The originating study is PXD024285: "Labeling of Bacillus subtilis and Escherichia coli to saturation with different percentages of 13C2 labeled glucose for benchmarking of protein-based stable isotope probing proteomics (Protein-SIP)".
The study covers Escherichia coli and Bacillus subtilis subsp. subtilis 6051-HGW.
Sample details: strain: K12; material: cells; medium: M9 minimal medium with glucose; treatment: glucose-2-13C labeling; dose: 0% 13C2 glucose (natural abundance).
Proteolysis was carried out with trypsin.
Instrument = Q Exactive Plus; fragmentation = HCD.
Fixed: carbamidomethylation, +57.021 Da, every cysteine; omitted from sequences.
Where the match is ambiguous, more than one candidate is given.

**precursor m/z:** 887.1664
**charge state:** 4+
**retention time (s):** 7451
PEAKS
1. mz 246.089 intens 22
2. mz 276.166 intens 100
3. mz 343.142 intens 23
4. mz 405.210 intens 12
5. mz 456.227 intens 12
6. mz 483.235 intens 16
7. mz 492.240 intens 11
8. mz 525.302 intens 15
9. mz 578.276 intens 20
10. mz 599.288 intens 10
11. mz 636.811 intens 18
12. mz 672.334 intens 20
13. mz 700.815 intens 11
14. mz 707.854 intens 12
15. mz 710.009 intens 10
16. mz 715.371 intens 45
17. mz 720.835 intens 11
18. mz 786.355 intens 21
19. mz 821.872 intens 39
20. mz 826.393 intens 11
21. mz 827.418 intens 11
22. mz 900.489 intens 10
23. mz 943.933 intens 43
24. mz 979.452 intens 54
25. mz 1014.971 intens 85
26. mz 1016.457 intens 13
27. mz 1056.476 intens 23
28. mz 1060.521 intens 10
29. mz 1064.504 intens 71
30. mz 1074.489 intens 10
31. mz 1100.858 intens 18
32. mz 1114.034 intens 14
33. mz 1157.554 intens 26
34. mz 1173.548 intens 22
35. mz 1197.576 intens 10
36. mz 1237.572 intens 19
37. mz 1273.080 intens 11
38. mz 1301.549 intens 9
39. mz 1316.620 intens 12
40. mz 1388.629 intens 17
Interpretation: NMPIGSGLGSSACSVVAALMAMNEHCGKPLNDTR (confident)
Modified residues: only the fixed ones; Formula: C144H241N45O49S5; Theoretical neutral mass: 3544.6353 Da; Precursor mass error: +0.3 ppm; Intensity explained: 76%; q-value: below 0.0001; Protein: Homoserine kinase (thrB, Q8XA82); Precursor neutral mass: 3544.636 Da
Peak assignments:
- b2, 246.09
- y2, 276.17
- b3, 343.14
- b4, 456.23
- internal PIGSGL, 525.30
- y10++, 599.29
- y19+++, 710.01
- y6, 715.37
- y12++, 720.84
- y13++, 786.36
- y14++, 821.87
- y8, 900.49
- y16++, 943.93
- y17++, 979.45
- y18++, 1014.97
- y9, 1060.52
- y19++, 1064.50
- y32+++, 1100.86
- y20++, 1114.03
- y21++, 1157.55
- y10, 1197.58
- y22++, 1237.57
- y23++, 1273.08
- b14-H2O, 1301.55
- y26++, 1388.63